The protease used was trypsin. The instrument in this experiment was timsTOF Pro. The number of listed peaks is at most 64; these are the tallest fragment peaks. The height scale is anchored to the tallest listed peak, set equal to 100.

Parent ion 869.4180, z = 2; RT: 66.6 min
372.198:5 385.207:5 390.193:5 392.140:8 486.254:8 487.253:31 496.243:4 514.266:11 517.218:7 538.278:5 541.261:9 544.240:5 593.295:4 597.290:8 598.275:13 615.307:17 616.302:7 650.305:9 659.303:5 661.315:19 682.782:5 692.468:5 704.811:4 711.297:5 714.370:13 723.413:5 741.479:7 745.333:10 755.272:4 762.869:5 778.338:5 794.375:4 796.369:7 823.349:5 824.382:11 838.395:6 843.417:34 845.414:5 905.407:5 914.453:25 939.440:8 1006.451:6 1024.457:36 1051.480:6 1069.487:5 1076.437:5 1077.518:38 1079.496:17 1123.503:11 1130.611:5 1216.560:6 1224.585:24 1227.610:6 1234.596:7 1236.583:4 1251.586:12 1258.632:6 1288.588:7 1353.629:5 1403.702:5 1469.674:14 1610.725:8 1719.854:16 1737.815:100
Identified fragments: 385.207 b4, 390.193 y3, 487.253 y4, 496.243 b5-H2O, 598.275 y5-NH3, 615.307 y5, 661.315 b6, 714.370 y6, 824.382 b7, 843.417 y7, 914.453 y8, 1006.451 b9-H2O, 1024.457 b9, 1077.518 y9, 1224.585 y10, 1251.586 b11, 1353.629 y11, 1737.815 parent
Rank 1: VGIDEFYAEVQPQDK (prob. 99%)
Mods: none
Chemical formula: C78H116N18O27
Precursor error: -2.5 ppm
Share of listed intensity explained: 56%
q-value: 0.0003
Observed mass: 1736.821 Da